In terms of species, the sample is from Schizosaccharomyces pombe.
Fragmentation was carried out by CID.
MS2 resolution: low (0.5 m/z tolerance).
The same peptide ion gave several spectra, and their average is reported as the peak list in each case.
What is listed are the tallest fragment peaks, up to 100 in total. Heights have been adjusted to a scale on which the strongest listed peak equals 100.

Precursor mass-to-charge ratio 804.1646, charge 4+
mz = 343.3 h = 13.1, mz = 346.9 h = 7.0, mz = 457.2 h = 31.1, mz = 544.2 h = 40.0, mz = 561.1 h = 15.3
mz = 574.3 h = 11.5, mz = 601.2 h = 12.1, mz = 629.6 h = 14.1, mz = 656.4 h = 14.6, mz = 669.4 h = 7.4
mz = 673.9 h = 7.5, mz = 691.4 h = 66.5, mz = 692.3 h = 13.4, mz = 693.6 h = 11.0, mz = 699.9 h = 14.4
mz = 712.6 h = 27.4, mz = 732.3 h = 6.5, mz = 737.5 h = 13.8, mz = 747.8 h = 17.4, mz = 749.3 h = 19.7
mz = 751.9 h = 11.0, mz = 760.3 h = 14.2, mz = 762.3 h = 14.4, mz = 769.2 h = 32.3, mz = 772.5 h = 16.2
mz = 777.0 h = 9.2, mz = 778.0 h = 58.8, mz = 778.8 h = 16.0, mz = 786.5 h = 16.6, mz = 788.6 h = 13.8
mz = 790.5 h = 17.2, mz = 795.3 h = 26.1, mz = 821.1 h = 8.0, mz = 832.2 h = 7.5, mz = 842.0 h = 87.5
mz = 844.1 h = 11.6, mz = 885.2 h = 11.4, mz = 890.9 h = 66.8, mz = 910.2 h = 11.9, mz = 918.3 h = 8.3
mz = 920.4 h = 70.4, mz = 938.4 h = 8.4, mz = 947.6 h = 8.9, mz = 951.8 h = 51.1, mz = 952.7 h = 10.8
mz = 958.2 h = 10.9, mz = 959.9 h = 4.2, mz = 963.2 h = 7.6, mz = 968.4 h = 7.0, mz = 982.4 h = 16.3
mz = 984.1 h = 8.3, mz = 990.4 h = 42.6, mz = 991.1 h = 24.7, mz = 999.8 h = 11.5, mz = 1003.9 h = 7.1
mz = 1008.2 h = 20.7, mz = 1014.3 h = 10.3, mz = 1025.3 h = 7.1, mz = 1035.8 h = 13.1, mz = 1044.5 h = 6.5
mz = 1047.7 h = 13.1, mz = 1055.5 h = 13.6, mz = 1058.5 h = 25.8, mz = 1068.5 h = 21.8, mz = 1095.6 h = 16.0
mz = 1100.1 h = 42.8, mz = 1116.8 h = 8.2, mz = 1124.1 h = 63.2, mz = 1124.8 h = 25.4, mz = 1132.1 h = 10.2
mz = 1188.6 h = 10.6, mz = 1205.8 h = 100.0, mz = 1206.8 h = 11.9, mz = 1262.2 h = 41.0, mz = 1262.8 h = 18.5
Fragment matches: y3 +PAR = 343.3, y4 +N = 457.2, y5 +S = 544.2, y6 +F = 691.4, b18++ = 990.4, b21++ +PGL = 1124.1, b22++ +Y = 1205.8, b23++ +L = 1262.2, y7-H2O = 786.5, y19++ or b20-H2O++ = 1058.5, y6 isotope = 692.3
Best match: VPLDLEIGYVPPSHNGQYPGLYLFSNPAR, very likely, 90%
Mods: none
Molecular formula: C150H221N37O42
Calculated monoisotopic mass: 3212.6295 Da
Explained intensity: 28%
Bonds covered: 7 of 28
Protein's organism: Schizosaccharomyces pombe
Order not fixed by the main ion series: V1-Y18, P19-L21, P27-R29